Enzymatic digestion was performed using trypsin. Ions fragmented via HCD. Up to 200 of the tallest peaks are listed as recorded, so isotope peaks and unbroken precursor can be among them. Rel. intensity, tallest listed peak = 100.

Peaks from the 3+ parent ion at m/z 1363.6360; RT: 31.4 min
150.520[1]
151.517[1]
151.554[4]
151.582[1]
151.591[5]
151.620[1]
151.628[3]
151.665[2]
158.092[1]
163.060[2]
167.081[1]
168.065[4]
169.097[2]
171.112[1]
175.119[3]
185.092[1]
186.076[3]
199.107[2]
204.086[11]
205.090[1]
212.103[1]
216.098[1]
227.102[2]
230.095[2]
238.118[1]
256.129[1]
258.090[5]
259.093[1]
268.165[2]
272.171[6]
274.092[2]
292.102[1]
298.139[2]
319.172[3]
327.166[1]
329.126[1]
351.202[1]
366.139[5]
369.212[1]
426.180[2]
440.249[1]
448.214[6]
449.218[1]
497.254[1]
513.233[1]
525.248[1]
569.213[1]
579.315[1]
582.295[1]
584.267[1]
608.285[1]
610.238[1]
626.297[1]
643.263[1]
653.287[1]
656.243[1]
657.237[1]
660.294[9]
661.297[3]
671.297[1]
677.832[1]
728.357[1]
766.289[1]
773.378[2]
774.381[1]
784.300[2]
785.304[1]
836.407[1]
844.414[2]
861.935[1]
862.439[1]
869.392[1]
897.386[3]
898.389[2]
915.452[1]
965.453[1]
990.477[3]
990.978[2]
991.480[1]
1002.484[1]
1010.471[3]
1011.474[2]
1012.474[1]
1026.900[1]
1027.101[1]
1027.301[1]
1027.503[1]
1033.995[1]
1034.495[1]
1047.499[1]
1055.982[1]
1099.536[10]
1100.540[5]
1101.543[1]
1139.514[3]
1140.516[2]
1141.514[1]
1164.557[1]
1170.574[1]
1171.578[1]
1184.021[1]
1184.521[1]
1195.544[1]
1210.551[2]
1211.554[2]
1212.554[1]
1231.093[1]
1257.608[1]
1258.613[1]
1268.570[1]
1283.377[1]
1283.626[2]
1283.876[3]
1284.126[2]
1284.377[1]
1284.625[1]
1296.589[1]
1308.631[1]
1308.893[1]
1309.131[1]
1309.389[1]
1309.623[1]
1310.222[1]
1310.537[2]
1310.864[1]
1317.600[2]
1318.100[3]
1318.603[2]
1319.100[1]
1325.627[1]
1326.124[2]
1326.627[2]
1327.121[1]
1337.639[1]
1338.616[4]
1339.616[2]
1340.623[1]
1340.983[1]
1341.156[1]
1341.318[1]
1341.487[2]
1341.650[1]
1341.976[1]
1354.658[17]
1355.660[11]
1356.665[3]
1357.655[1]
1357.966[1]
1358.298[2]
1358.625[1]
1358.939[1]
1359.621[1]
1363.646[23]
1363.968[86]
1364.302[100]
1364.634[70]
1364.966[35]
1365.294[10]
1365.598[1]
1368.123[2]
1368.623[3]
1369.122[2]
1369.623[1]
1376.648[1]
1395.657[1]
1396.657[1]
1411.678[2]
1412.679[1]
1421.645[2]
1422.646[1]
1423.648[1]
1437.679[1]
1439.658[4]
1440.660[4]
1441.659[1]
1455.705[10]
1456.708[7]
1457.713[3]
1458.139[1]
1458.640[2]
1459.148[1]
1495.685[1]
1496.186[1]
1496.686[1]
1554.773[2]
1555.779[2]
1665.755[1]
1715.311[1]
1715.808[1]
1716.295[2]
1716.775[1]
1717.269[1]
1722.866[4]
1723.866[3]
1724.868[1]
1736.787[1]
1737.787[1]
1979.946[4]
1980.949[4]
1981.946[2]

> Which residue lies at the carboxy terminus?
The residue is arginine (R).

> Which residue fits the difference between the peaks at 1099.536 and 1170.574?
The observed gap, 71.038, agrees with the residue mass of alanine (A), 71.037.

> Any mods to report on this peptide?
Yes, it carries carbamidomethylation on C4 and carbamidomethylation on C22.

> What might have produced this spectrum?
SSPC[Carbamidomethyl]HSQLLEAQTPEASQASPC[Carbamidomethyl]PAVTPSAPSAALPDEGSR, 99%

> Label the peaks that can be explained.
y1-NH3 = 158.092; SP-H2O internal = 167.081; PA internal = 169.097; AV internal = 171.112; y1 = 175.119; SP internal = 185.092; TP internal = 199.107; y4-NH3^2 = 216.098; PE internal = 227.102; PC[Carbamidomethyl]-CO internal = 230.095; ASP-H2O internal = 238.118; ASP internal = 256.129; PC[Carbamidomethyl] internal = 258.090; PC[Carbamidomethyl] internal iso1 = 259.093; PAV internal = 268.165; PEA internal = 298.139; y3 = 319.172; QTP internal = 327.166; C[Carbamidomethyl]PA internal = 329.126; PAVT internal = 369.212; PC[Carbamidomethyl]PA internal = 426.180; PSAAL internal = 440.249; y4 = 448.214; y4 iso1 = 449.218; PEASQ internal = 513.233; PC[Carbamidomethyl]PAV internal = 525.248; b5 = 569.213; PEASQA internal = 584.267; PC[Carbamidomethyl]HSQ internal = 610.238; PC[Carbamidomethyl]PAVT internal = 626.297; y6-NH3 = 643.263; b6 = 656.243; y6 = 660.294; y6 iso1 = 661.297; y14^2 = 677.832; y15^2 = 728.357; b7-H2O = 766.289; y7 = 773.378; y7 iso1 = 774.381; b7 = 784.300; b7 iso1 = 785.304; y8 = 844.414; y18^2 = 861.935; y18^2 iso1 = 862.439; a8 = 869.392; b8 = 897.386; b8 iso1 = 898.389; y9 = 915.452; y20^2 = 990.477; y20^2 iso1 = 990.978; y20^2 iso2 = 991.480; y10 = 1002.484; b9 = 1010.471; b9 iso1 = 1011.474; b9 iso2 = 1012.474; y21^2 = 1033.995; y21^2 iso1 = 1034.495; y11 = 1099.536; y11 iso1 = 1100.540; y11 iso2 = 1101.543; b10 = 1139.514; b10 iso1 = 1140.516; b10 iso2 = 1141.514; y12 = 1170.574; y12 iso1 = 1171.578; b22^2 = 1184.021; b22^2 iso1 = 1184.521; b11 = 1210.551; b11 iso1 = 1211.554; b11 iso2 = 1212.554; y13 = 1257.608; y13 iso1 = 1258.613; b25^2 = 1317.600; b25^2 iso1 = 1318.100; b25^2 iso2 = 1318.603; b25^2 iso3 = 1319.100; y27^2 = 1325.627; y27^2 iso1 = 1326.124; y27^2 iso2 = 1326.627; y27^2 iso3 = 1327.121; y14-NH3 = 1337.639; b12 = 1338.616; b12 iso1 = 1339.616; b12 iso2 = 1340.623; y14 = 1354.658; y14 iso1 = 1355.660; y14 iso2 = 1356.665; precursor-NH3^3 = 1357.966; precursor-NH3^3 iso1 = 1358.298; precursor-NH3^3 iso2 = 1358.625; b26^2 = 1368.123; b26^2 iso1 = 1368.623; b26^2 iso2 = 1369.122; b26^2 iso3 = 1369.623; b13-H2O = 1421.645; b13-H2O iso1 = 1422.646; b13-H2O iso2 = 1423.648; b13 = 1439.658; b13 iso1 = 1440.660; b13 iso2 = 1441.659; y15 = 1455.705; y15 iso1 = 1456.708; y15 iso2 = 1457.713; b29^2 = 1495.685; b29^2 iso1 = 1496.186; b29^2 iso2 = 1496.686; y16 = 1554.773; y16 iso1 = 1555.779; b15 = 1665.755; b34^2 = 1715.311; b34^2 iso1 = 1715.808; b34^2 iso2 = 1716.295; y18 = 1722.866; y18 iso1 = 1723.866; y18 iso2 = 1724.868; b16 = 1736.787; b16 iso1 = 1737.787; y20 = 1979.946; y20 iso1 = 1980.949; y20 iso2 = 1981.946

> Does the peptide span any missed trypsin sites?
There are none.

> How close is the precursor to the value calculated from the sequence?
The computed m/z is 1363.6357; the error is therefore +0.3 ppm.

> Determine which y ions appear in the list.
y1, y3, y4, y6, y7, y8, y9, y10, y11, y12, y13, y14, y15, y16, y18, y20, y21 and y27.